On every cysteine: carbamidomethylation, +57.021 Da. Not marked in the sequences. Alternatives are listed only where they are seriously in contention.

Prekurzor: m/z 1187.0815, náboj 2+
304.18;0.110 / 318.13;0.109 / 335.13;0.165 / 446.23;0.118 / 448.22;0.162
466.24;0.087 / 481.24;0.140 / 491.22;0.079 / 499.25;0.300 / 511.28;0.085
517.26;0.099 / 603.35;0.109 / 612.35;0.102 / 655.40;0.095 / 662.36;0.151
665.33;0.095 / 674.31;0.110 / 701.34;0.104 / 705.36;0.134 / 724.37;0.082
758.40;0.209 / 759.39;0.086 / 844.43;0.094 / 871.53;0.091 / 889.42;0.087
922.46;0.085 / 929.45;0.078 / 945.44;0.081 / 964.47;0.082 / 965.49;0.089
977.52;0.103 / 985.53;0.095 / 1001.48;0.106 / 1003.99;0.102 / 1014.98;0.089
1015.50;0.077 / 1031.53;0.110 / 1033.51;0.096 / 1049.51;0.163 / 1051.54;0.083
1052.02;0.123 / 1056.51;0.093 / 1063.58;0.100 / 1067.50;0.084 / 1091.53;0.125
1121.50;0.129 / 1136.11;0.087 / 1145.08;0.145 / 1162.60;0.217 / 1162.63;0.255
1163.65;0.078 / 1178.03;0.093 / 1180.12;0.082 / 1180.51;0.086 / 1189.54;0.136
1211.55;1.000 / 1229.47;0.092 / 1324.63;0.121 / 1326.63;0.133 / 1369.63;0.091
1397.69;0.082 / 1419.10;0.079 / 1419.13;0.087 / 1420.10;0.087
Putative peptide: SSVATALQSGFLPYCEPVYQR
Estimated confidence: 90%
PTMs: only the fixed ones
Formula: C106H161N27O33S
Residues the ladder does not order: S1-A4, L7-Q8, S9-F11, P13-E16, P17-V18, Y19-R21
Matched peaks: 446.23: b5, 466.24: y3, 499.25: b6-H2O, 517.26: b6, 612.35: b7-H2O, 662.36: y5, 758.40: b8, 964.47: y16^2+, 1014.98: y17^2+, 1031.53: b11-H2O, 1049.51: b11, 1091.53: y19-NH3^2+, 1162.60: b12, 1211.55: y9, 1324.63: y10

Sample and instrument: The sample material stems from Homo sapiens. Experimental condition: strain: FreeStyle 293-F; material: cells; treatment: vehicle (DMSO); time: 10 min. Protein digestion was performed with trypsin.